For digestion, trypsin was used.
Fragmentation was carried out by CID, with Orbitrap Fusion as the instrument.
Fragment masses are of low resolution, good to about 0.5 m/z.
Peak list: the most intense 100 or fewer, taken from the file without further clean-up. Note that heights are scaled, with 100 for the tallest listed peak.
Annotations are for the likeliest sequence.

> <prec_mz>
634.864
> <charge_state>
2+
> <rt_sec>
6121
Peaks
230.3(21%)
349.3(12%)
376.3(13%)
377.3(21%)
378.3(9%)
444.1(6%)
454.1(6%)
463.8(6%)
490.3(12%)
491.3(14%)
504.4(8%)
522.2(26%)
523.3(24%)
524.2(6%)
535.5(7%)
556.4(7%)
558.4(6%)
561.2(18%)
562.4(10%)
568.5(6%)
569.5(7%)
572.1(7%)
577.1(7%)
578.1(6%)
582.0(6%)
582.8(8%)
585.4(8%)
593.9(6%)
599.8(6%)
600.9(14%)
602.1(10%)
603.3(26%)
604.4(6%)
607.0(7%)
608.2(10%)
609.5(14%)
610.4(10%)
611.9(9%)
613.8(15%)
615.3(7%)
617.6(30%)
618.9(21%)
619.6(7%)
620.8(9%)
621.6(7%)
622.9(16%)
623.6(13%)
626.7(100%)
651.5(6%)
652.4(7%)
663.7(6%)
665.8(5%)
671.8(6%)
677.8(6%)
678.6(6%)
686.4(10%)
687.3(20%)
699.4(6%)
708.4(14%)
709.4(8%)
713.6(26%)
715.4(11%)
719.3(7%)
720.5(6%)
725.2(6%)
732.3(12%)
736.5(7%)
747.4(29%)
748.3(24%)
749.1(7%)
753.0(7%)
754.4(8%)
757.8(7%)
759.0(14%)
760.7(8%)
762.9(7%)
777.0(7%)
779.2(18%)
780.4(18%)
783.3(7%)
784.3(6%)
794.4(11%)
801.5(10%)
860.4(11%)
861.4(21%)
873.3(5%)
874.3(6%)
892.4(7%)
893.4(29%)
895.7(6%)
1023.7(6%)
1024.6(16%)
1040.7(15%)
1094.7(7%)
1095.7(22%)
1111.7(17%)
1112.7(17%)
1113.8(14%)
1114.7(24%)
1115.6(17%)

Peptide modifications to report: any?
Yes, report a TMT 6/10/11-plex tag on the N-terminus.

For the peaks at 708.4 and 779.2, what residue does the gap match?
The gap amounts to 70.8; the matching residue is alanine (A) at residue mass 71.0.

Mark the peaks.
a1 (349.3), b1 (377.3), b2 (490.3), y4 (522.2), b3 (561.2), p-NH3(2+) (626.7), y6 (708.4), y6 M+1 (709.4), b5 (747.4), y7 (779.2), b6 (860.4), y8-H2O (874.3), y8 (892.4), b7 (1023.7), b8 (1094.7)

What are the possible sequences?
(tmt)-FLAGEIYAR, 0.99